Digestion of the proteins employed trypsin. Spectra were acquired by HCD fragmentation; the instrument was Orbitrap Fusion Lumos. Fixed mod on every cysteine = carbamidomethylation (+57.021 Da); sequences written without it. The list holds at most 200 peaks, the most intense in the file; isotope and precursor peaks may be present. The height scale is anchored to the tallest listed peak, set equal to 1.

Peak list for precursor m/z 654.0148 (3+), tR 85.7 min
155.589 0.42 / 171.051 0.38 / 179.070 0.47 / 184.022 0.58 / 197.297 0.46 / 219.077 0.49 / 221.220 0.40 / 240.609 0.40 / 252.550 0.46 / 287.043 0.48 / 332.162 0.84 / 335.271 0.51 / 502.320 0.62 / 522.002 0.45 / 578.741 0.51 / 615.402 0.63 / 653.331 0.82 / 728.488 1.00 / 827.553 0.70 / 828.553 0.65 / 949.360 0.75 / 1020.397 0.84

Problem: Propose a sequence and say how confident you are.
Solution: M[+15.9949]ALPM[+15.9949]EDEALVLLLIEK
Estimated confidence: secure, 99%

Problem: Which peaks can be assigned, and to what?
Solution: y4 = 502.320, y5 +L = 615.402, y6 +L = 728.488, y7 +V = 827.553, b2 +M[+15.9949]A = 219.077, b3 +L = 332.162, b8 = 949.360, b9 +A = 1020.397, y7 M+1 = 828.553

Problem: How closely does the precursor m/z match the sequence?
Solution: The calculated value is m/z 654.0176, and the resulting error is -4.2 ppm.